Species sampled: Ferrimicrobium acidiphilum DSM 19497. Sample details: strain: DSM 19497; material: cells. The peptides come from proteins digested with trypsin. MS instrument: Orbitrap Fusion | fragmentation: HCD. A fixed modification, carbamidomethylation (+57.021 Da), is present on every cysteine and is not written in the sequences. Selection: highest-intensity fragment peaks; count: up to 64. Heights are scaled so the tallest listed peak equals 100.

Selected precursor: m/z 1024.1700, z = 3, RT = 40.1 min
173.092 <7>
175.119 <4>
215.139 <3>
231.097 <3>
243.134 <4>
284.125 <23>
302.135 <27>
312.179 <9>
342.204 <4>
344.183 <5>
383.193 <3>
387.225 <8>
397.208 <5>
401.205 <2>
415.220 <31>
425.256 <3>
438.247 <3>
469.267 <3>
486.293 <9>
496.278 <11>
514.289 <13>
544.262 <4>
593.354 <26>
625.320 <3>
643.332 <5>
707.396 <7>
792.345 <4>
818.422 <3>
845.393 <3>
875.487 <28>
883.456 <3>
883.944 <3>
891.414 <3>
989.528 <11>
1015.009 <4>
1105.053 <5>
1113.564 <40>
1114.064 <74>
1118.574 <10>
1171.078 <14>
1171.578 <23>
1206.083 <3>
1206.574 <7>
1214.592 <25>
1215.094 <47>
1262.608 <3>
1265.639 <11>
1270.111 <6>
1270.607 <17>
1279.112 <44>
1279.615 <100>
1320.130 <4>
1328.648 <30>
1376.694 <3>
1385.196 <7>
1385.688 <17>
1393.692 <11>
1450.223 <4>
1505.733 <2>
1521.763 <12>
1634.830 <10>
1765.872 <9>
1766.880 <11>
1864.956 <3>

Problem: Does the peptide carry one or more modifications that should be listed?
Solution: Negative.

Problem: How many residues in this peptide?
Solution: Residues: 27.

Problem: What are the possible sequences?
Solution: ATELVESDPTYVMLQQFENPANPAIHR
Assignment confidence: 99%

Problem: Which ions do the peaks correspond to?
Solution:
173.09	b2
175.12	y1
215.14	int. EL-28
231.10	int. TE
243.13	int. EL
284.13	b3-18
302.14	b3
312.18	y2
342.20	int. ELV
344.18	int. TEL
387.23	a4
397.21	b4-18
415.22	b4
438.25	y8^2+
486.29	a5
496.28	b5-18
514.29	b5
593.35	y5
625.32	b6-18
643.33	b6
707.40	y6
845.39	b8
875.49	y8
989.53	y9
1105.05	y19-17^2+
1113.56	y19^2+
1114.06	y19^2+ iso1
1118.57	y10
1171.08	y20^2+
1171.58	y20^2+ iso1
1206.08	y21-17^2+
1214.59	y21^2+
1215.09	y21^2+ iso1
1265.64	y11
1270.11	y22-18^2+
1270.61	y22-17^2+
1279.11	y22^2+
1279.62	y22^2+ iso1
1320.13	y23-17^2+
1328.65	y23^2+
1385.20	y24^2+
1385.69	y24^2+ iso1
1393.69	y12
1521.76	y13
1634.83	y14
1765.87	y15
1766.88	y15 iso1
1864.96	y16

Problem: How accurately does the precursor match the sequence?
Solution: Since the calculated m/z is 1024.1695, the error works out to +0.5 ppm.